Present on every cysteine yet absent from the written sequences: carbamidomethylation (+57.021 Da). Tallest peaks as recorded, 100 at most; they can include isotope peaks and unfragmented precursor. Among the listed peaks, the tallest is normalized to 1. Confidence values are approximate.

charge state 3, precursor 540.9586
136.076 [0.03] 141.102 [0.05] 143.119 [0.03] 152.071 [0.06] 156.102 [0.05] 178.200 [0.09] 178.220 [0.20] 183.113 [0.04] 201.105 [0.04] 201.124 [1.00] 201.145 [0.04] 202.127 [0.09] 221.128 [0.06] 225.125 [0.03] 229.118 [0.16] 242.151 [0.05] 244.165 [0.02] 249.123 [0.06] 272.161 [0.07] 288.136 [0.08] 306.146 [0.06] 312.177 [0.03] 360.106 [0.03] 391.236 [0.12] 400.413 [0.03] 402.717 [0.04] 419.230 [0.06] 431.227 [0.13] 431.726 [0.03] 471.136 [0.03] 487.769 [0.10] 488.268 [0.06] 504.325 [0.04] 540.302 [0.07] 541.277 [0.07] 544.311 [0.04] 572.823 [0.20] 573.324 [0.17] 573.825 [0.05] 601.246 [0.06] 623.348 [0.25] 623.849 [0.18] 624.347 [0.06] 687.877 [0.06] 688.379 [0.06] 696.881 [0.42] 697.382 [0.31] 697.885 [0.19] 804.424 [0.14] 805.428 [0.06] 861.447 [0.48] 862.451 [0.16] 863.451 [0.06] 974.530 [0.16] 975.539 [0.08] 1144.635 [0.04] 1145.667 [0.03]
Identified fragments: 201.124 a2, 202.127 a2 M+1, 221.128 internal FT-28, 229.118 b2, 249.123 internal FT, 272.161 internal TGL, 288.136 internal FTG-18, 306.146 internal FTG, 402.717 y6^2, 419.230 internal IFTG, 431.227 y7^2, 431.726 y7^2 M+1, 487.769 y8^2, 488.268 y8^2 M+1, 544.311 y9^2, 572.823 y10^2, 573.324 y10^2 M+1, 573.825 y10^2 M+2, 623.348 y11^2, 623.849 y11^2 M+1, 624.347 y11^2 M+2, 687.877 y12-18^2, 688.379 y12-18^2 M+1, 696.881 y12^2, 697.382 y12^2 M+1, 697.885 y12^2 M+2, 804.424 y6, 805.428 y6 M+1, 861.447 y7, 862.451 y7 M+1, 863.451 y7 M+2, 974.530 y8, 975.539 y8 M+1, 1144.635 y10
Proposed sequence: DIFTGLIGPMKICR
Confidence: confident, 99%
Modifications: only the fixed ones
Formula: C72H121N19O19S2
Theoretical neutral mass: 1619.8528 Da
Error: +0.7 ppm
Matched intensity: 81%
Cleavages seen: 7 of 13
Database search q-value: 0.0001
Order taken from the database: D1-I2, P9-R14

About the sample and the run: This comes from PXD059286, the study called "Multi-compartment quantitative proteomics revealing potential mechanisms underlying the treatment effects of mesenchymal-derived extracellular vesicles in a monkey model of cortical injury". The sample under study is from Macaca mulatta. Sample details: material: depleted plasma; health: cortical injury of primary motor cortex; time: 14 days after injury (before second infusion). Proteolysis: trypsin. Recorded with HCD fragmentation (instrument: Orbitrap Fusion Lumos).